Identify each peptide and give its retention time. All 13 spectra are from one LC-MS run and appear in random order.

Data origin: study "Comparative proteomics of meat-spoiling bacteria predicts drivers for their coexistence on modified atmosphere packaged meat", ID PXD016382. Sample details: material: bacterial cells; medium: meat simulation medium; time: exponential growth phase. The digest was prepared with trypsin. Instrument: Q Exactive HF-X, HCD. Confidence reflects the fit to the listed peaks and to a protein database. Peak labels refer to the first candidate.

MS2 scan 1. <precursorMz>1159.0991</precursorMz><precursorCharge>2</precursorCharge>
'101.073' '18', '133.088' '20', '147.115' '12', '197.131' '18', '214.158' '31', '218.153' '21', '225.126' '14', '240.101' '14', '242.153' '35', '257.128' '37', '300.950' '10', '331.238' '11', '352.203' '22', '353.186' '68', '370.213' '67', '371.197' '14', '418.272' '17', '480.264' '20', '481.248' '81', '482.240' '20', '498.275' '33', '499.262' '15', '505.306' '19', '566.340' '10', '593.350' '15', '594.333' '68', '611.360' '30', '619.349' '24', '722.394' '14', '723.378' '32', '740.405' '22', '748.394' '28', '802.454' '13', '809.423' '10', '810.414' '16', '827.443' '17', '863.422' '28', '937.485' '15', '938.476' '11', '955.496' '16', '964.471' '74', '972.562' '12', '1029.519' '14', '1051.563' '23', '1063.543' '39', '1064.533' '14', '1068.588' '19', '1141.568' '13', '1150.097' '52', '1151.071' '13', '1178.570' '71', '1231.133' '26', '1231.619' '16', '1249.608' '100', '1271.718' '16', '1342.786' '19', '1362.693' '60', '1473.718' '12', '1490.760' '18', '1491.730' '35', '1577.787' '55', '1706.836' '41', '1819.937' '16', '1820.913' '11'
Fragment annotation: y(1) (147.115) | y(2) (218.153) | y(3) (331.238) | y(4) (418.272) | y(5) (505.306) | y(6) (619.349) | y(7) (748.394) | y(8) (863.422) | y(9) (964.471) | y(10) (1063.543) | y(11) (1178.570) | y(12) (1249.608) | y(13) (1362.693) | y(14) (1490.760) | y(15) (1577.787) | y(16) (1706.836) | b(2) (242.153) | b(3) (370.213) | b(4) (498.275) | b(5) (611.360) | b(6) (740.405) | b(7) (827.443) | b(8) (955.496) | b(9) (1068.588) | y(14)-NH3 (1473.718) | y(19)-H2O++ (1029.519) | b(2)-NH3 (225.126) | b(3)-H2O (352.203) | b(3)-NH3 (353.186) | b(4)-H2O (480.264) | b(4)-NH3 (481.248) | b(5)-H2O (593.350) | b(5)-NH3 (594.333) | b(6)-H2O (722.394) | b(6)-NH3 (723.378) | b(7)-H2O (809.423) | b(7)-NH3 (810.414) | b(8)-H2O (937.485) | b(8)-NH3 (938.476) | b(9)-NH3 (1051.563) | a(1) (101.073) | a(2) (214.158) | parent-H2O++ (1150.097) | int(QQ) (257.128) | int(QLE) (371.197) | int(QQLE) (499.262)
What it could be: {"QIQQLESQLADVTDENSSLAK": "very high, 99%"}
RT (min): 52.7

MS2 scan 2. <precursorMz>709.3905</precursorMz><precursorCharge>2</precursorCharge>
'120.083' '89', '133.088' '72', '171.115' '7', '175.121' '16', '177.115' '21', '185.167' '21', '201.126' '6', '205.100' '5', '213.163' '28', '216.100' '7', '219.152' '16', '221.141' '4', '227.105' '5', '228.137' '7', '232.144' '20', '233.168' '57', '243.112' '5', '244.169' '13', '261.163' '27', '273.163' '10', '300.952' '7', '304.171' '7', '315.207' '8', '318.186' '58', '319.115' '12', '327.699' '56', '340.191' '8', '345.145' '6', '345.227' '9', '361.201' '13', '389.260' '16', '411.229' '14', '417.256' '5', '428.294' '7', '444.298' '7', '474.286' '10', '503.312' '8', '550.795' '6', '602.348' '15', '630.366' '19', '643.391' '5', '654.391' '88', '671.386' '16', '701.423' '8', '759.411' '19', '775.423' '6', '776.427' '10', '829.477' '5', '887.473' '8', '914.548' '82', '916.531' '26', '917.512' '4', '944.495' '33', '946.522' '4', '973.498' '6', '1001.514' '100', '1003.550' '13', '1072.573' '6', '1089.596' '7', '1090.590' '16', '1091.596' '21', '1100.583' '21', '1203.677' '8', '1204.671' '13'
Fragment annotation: y(1) (175.121) | y(2) (232.144) | y(3) (345.227) | y(4) (444.298) | y(6) (630.366) | y(7) (759.411) | y(8) (887.473) | y(9) (944.495) | y(10) (1001.514) | y(11) (1100.583) | y(11)++ (550.795) | b(2) (171.115) | b(3) (318.186) | b(4) (417.256) | a(4) (389.260) | int(GGQ) (243.112) | int(GFV) (304.171) | immonium F (120.083)
What it could be: {"LGFVGGQEGEVIGR": "high, 90%"}
RT (min): 47.5

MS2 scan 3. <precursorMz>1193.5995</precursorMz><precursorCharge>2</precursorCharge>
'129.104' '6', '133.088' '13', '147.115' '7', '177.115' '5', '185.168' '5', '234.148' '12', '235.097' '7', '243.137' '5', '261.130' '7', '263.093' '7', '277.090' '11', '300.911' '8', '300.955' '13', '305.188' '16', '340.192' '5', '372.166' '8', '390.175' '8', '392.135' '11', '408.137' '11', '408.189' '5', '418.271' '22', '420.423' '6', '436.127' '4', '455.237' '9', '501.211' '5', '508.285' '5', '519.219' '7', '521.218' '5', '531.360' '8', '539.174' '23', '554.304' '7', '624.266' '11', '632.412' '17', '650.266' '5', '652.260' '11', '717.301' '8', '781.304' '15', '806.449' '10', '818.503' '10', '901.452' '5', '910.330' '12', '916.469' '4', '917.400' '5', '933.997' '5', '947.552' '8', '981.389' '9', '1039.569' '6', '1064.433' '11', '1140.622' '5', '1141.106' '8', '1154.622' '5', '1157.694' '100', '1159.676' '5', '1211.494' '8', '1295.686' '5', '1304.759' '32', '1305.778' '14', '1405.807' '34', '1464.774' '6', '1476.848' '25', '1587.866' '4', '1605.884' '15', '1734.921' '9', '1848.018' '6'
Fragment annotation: y(1) (147.115) | y(2) (234.148) | y(3) (305.188) | y(4) (418.271) | y(5) (531.360) | y(6) (632.412) | y(8) (818.503) | y(9) (947.552) | y(11) (1157.694) | y(12) (1304.759) | y(13) (1405.807) | y(14) (1476.848) | y(15) (1605.884) | y(16) (1734.921) | y(17) (1848.018) | b(2) (263.093) | b(3) (392.135) | b(4) (539.174) | b(5) (652.260) | b(6) (781.304) | b(8) (981.389) | y(1)-H2O (129.104) | y(15)-H2O (1587.866) | b(6)-CH4SO (717.301) | b(9)-H2O (1064.433) | b(10)-H2O (1211.494) | a(2) (235.097) | a(5) (624.266) | int(LE) (243.137) | int(M[+15.9949]L) (261.130) | int(EM[+15.9949]) (277.090) | int(PIE) (340.192) | int(EM[+15.9949]L-H2O) (372.166) | int(EM[+15.9949]L) (390.175) | int(EM[+15.9949]LE) (519.219) | int(MEM[+15.9949]L) (521.218)
What it could be: {"MMEM[+15.9949]LEEATFPIESVTLLASK": "high, 95%"}
RT (min): 65.6

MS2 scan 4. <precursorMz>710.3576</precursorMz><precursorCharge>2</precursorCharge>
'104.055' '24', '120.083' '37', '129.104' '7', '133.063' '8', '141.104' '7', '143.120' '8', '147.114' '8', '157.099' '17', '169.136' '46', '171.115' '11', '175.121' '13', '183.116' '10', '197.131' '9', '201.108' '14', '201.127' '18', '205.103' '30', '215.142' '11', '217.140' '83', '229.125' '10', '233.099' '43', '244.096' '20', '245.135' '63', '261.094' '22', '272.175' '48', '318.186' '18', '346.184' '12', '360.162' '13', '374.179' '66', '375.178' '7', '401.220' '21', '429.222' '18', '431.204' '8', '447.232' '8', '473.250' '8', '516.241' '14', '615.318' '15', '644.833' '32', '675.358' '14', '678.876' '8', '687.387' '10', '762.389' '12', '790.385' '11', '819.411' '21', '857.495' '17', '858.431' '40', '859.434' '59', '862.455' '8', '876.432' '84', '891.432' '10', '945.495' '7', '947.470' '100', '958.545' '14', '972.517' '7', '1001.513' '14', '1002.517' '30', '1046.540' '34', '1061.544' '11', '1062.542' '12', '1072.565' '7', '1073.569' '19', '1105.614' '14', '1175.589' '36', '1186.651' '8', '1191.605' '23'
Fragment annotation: y(1) (175.121) | y(2) (272.175) | y(3) (401.220) | y(5) (615.318) | y(6) (762.389) | y(7) (819.411) | y(8) (876.432) | y(9) (947.470) | y(10) (1046.540) | y(11) (1175.589) | b(2) (245.135) | b(3) (374.179) | b(4) (473.250) | a(2) (217.140) | a(3) (346.184) | int(VA-CO) (143.120) | int(VA) (171.115) | int(ME-CO) (233.099) | int(ME) (261.094) | int(MEV) (360.162) | int(MEVA) (431.204) | immonium M (104.055) | immonium F (120.083)
What it could be: {"LMEVAGGFVDEPR": "very high, 99%"}
RT (min): 48.5

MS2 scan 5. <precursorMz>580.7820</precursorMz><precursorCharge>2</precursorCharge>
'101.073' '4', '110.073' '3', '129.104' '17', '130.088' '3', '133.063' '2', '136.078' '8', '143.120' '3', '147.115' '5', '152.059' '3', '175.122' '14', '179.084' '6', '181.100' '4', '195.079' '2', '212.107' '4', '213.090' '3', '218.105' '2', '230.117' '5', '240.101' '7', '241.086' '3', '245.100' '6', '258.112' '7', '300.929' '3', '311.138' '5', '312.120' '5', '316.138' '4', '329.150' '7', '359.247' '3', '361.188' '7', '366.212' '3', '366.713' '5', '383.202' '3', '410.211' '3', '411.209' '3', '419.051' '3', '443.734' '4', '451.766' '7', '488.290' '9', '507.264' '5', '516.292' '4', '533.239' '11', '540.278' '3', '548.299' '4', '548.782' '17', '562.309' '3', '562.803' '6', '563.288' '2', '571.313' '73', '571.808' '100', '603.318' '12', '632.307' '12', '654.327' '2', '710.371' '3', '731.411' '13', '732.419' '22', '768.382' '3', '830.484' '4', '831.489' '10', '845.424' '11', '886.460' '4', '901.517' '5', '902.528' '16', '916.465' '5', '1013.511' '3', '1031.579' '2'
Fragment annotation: y(1) (175.122) | y(3) (361.188) | y(5) (533.239) | y(6) (632.307) | y(8) (845.424) | y(9) (916.465) | y(10) (1013.511) | y(10)++ (507.264) | b(2) (245.100) | b(3) (316.138) | b(2)-CH4SO (181.100) | parent-CH4SO++ (548.782)
What it could be: {"M[+15.9949]PANVVGDGER": "very high, 99%"}
RT (min): 27.4

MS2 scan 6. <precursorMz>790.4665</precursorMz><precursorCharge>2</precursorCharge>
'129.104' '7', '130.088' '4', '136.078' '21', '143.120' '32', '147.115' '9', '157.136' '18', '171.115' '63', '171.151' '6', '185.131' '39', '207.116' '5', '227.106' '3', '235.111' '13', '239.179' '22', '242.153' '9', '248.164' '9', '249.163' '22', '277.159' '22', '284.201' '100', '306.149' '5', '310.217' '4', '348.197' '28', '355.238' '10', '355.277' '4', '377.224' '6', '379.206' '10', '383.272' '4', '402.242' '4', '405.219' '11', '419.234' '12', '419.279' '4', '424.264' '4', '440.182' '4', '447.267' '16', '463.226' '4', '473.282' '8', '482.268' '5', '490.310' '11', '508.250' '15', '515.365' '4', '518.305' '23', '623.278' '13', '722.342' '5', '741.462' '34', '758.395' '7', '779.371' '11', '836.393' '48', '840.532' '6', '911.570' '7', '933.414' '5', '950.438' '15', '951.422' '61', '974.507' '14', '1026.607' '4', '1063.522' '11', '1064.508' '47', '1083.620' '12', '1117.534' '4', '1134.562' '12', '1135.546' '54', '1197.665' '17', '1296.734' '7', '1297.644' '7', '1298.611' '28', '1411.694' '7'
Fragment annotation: y(1) (147.115) | y(5) (515.365) | y(7) (741.462) | y(8) (840.532) | y(9) (911.570) | y(10) (1026.607) | y(11) (1083.620) | y(12) (1197.665) | y(13) (1296.734) | b(2) (185.131) | b(3) (284.201) | b(4) (383.272) | y(1)-H2O (129.104) | y(1)-NH3 (130.088) | y(3)-H2O (355.277) | a(2) (157.136) | int(PEAAI) (482.268)
What it could be: {"LAVVNGDAVPEAAIIK": "very high, 99%"}
RT (min): 51.1

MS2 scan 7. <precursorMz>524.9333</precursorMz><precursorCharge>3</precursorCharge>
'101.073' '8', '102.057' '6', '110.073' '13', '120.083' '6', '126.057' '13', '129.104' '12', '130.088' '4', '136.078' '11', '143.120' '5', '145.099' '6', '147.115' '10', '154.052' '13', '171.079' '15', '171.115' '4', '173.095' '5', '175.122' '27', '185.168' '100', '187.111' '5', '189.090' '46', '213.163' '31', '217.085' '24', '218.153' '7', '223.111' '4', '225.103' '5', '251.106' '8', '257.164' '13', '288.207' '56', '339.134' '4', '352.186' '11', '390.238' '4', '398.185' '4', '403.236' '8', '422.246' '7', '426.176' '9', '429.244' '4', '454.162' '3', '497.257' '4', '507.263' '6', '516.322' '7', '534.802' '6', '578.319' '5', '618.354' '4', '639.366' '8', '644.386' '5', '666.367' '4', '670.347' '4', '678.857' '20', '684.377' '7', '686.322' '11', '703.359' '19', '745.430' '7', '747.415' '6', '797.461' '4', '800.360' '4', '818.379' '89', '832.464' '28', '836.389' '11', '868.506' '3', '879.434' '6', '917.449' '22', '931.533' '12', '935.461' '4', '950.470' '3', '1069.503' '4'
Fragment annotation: y(1) (175.122) | y(2) (288.207) | y(3) (403.236) | y(4) (516.322) | y(5) (644.386) | y(6) (745.430) | y(7) (832.464) | y(8) (931.533) | y(9)++ (534.802) | y(10)++ (578.319) | y(12)++ (678.857) | b(2) (217.085) | y(12)-NH3++ (670.347) | a(2) (189.090) | immonium Q (101.073) | immonium E (102.057) | immonium H (110.073)
What it could be: {"SESNSHVSTQLDLR": "very high, 99%"}
RT (min): 34.1

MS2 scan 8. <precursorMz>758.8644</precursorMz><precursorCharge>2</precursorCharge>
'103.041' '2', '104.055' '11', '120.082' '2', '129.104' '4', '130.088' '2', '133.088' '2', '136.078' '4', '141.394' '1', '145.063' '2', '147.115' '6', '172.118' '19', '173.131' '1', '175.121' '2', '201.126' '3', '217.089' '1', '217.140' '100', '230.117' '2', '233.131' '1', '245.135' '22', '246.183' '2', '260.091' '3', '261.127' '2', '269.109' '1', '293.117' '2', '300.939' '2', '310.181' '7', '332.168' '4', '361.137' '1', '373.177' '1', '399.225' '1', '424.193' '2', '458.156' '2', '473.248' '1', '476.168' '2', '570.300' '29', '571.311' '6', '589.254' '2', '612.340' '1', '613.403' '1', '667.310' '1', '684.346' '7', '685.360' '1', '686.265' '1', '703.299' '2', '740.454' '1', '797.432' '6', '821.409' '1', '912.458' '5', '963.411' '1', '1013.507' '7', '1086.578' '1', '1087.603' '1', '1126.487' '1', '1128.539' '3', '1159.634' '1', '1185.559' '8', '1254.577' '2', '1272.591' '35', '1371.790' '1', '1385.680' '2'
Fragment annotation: y(1) (147.115) | y(2) (310.181) | y(3) (473.248) | y(4) (570.300) | y(5) (684.346) | y(6) (797.432) | y(7) (912.458) | y(8) (1013.507) | y(9) (1128.539) | y(10) (1185.559) | y(11) (1272.591) | y(12) (1385.680) | b(2) (245.135) | b(3) (332.168) | y(1)-H2O (129.104) | y(1)-NH3 (130.088) | y(11)-H2O (1254.577) | a(2) (217.140) | int(SG) (145.063) | int(IS-CO) (173.131) | int(IS) (201.126) | int(PY-CO) (233.131) | int(SGD) (260.091) | int(PY) (261.127) | int(ISGD) (373.177) | int(PYY) (424.193) | immonium M (104.055) | immonium Y (136.078)
What it could be: {"MISGDTDLNPYYK": "very high, 99%"}
RT (min): 43.6

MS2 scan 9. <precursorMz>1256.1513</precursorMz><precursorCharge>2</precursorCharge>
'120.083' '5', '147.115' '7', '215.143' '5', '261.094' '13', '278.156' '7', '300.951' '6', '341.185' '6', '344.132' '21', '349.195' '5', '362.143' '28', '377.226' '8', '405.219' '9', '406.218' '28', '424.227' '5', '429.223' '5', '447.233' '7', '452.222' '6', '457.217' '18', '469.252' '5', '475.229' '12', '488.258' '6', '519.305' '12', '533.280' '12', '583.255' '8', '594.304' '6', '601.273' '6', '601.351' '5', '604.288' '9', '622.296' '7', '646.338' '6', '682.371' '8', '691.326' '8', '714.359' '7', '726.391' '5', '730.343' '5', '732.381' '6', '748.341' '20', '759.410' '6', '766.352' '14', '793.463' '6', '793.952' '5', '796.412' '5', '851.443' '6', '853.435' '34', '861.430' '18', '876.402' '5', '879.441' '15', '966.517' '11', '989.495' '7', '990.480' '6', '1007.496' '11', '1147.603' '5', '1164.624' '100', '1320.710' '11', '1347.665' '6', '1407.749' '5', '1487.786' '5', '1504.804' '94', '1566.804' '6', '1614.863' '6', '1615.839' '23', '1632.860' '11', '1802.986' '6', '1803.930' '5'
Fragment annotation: y(1) (147.115) | y(2) (278.156) | y(3) (349.195) | y(4) (406.218) | y(5) (519.305) | y(6) (682.371) | y(7) (796.412) | y(8) (853.435) | y(9) (966.517) | y(11) (1164.624) | y(13) (1320.710) | y(14) (1407.749) | y(15) (1504.804) | y(16) (1632.860) | y(18) (1802.986) | b(2) (261.094) | b(3) (362.143) | b(4) (475.229) | b(5) (622.296) | b(7) (766.352) | b(8) (879.441) | b(9) (1007.496) | b(13) (1347.665) | y(11)-NH3 (1147.603) | y(15)-NH3 (1487.786) | y(16)-H2O (1614.863) | y(16)-NH3 (1615.839) | b(3)-H2O (344.132) | b(4)-H2O (457.217) | b(5)-H2O (604.288) | b(6)-H2O (691.326) | b(7)-H2O (748.341) | b(8)-H2O (861.430) | b(9)-H2O (989.495) | b(9)-NH3 (990.480) | a(4) (447.233) | a(5) (594.304) | a(8) (851.443) | int(TI) (215.143) | int(PSGV) (341.185) | int(IFSG) (405.219) | immonium F (120.083)
What it could be: {"METIFSGIQPSGVPTIGNYIGAMK": "very high, 99%"}
RT (min): 63.1

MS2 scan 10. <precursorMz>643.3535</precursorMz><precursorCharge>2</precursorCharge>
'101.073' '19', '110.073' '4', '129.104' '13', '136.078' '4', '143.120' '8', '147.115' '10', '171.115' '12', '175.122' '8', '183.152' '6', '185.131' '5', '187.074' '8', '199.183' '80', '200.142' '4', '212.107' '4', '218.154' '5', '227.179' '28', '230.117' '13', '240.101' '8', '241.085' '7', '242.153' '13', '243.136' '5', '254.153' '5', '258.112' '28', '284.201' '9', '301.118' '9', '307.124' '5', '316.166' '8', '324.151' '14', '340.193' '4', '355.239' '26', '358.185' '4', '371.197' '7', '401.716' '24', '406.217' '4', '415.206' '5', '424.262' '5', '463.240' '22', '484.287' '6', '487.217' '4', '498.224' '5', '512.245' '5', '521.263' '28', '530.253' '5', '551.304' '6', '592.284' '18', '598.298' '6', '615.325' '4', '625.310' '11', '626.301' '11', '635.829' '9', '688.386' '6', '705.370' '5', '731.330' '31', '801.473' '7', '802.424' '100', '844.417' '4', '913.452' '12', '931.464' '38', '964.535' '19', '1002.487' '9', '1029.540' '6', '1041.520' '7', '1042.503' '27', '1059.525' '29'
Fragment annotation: y(1) (147.115) | y(2) (218.154) | y(4) (406.217) | y(5) (463.240) | y(6) (592.284) | y(7) (705.370) | y(8) (802.424) | y(8)++ (401.716) | y(9) (931.464) | y(10) (1059.525) | b(2) (227.179) | b(3) (355.239) | b(4) (484.287) | y(1)-H2O (129.104) | y(2)-H2O (200.142) | y(9)-H2O (913.452) | y(10)-H2O (1041.520) | y(10)-NH3 (1042.503) | y(10)-H2O++ (521.263) | a(2) (199.183) | int(EG) (187.074) | int(QE-CO) (230.117) | int(QE-H2O) (240.101) | int(IQ) (242.153) | int(IE) (243.136) | int(QE) (258.112) | int(EPI) (340.193) | int(IQE) (371.197) | immonium Q (101.073)
What it could be: {"IIQEPIEGGMAK": "very high, 99%"}
Probably mixed in: WHYIGNLQTR (2+), giving y(1) (175.122) | b(2) (324.151) | b(3) (487.217) | y(6) (688.386) | y(7) (801.473) | y(8) (964.535)
RT (min): 38.9

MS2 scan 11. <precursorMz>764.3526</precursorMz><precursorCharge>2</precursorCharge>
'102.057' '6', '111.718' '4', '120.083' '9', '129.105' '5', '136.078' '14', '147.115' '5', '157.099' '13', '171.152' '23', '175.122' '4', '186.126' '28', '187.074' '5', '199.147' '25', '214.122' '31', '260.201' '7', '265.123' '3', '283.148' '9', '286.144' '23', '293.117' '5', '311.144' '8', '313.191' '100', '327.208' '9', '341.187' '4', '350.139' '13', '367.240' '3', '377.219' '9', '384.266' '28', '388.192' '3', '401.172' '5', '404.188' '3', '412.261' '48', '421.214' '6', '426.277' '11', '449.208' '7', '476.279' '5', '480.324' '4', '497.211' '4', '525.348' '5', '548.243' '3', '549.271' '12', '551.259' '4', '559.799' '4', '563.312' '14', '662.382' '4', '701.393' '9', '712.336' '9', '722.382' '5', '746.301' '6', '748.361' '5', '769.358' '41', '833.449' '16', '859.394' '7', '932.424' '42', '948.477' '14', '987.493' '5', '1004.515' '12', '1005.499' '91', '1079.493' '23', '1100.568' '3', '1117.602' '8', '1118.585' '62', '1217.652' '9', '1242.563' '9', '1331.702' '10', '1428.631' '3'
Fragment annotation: y(1) (175.122) | y(3) (377.219) | y(5) (549.271) | y(6) (712.336) | y(7) (769.358) | y(8) (932.424) | y(9) (1079.493) | y(10) (1242.563) | y(12) (1428.631) | b(2) (157.099) | b(3) (286.144) | b(4) (449.208) | a(2) (129.105) | a(4) (421.214) | int(GEY) (350.139) | int(GEYF) (497.211) | immonium E (102.057) | immonium F (120.083) | immonium Y (136.078)
What it could be: {"VGEYFYGYGDTTR": "very high, 99%"}
Probably mixed in: VVNVIGNGNVSTDIK (2+), giving y(1) (147.115) | b(2) (199.147) | y(2) (260.201) | b(3) (313.191) | b(4) (412.261) | y(4) (476.279) | b(5) (525.348) | y(5) (563.312) | y(6) (662.382) | y(8) (833.449) | y(10) (1004.515) | y(11) (1117.602)
RT (min): 44.2

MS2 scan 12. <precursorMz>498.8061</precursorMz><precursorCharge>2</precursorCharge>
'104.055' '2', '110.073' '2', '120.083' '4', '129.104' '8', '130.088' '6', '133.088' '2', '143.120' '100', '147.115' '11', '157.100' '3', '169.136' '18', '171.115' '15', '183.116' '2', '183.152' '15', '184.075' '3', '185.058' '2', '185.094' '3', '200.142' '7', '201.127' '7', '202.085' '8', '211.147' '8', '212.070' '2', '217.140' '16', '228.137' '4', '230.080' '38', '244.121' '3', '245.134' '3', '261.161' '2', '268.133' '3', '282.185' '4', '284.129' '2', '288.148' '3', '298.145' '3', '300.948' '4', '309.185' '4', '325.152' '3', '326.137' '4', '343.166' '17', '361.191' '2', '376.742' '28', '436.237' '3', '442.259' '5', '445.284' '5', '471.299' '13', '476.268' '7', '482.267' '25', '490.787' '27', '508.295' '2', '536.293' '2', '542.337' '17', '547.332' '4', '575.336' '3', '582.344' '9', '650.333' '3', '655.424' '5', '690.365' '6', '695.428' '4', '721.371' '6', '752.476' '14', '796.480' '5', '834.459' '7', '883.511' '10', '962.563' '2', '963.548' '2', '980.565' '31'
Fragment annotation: y(1) (147.115) | y(2) (261.161) | y(4) (471.299) | y(5) (542.337) | y(6) (655.424) | y(7) (752.476) | y(7)++ (376.742) | y(8) (883.511) | y(8)++ (442.259) | b(2) (245.134) | y(1)-H2O (129.104) | y(1)-NH3 (130.088) | a(2) (217.140) | int(PIA) (282.185) | immonium M (104.055)
What it could be: {"LMPIAPLNK": "very high, 99%"}
RT (min): 45.9

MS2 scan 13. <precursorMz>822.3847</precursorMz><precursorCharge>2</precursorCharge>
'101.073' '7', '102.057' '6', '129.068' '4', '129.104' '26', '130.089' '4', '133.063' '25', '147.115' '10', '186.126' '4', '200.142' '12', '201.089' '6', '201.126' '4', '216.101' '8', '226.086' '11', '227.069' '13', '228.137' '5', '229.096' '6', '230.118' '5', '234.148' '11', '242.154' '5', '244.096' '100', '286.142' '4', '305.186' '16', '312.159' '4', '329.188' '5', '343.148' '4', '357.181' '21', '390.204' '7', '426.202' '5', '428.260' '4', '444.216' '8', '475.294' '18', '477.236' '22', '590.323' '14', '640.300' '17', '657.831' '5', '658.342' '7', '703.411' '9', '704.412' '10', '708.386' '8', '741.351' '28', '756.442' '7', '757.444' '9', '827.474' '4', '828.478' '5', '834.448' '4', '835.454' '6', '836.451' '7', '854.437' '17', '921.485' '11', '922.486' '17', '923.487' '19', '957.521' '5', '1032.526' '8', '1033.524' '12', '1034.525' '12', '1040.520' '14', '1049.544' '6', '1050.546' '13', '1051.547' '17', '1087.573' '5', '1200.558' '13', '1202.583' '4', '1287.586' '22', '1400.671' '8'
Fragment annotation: y(1) (147.115) | y(3) (390.204) | y(4) (477.236) | y(5) (640.300) | y(6) (741.351) | y(7) (854.437) | y(8) (1040.520) | y(9) (1200.558) | y(10) (1287.586) | y(11) (1400.671) | b(2) (244.096) | b(3) (357.181) | b(4) (444.216) | y(1)-H2O (129.104) | y(1)-NH3 (130.089) | b(2)-H2O (226.086) | b(2)-NH3 (227.069) | b(4)-H2O (426.202) | a(2) (216.101) | a(3) (329.188) | int(LS) (201.126) | int(QL) (242.154) | immonium Q (101.073) | immonium E (102.057)
What it could be: {"DQLSC[+57.0215]WLTYSNEK": "very high, 99%"}
Probably mixed in: AKVETQVAEENNVQSMIDGLASK (3+), giving b(2) (200.142) | y(2) (234.148) | y(3) (305.186) | b(4) (428.260) | y(5) (475.294) | y(6) (590.323) | y(7) (703.411) | b(8) (827.474) | y(8) (834.448) | y(9) (921.485) | y(10) (1049.544)
RT (min): 52.8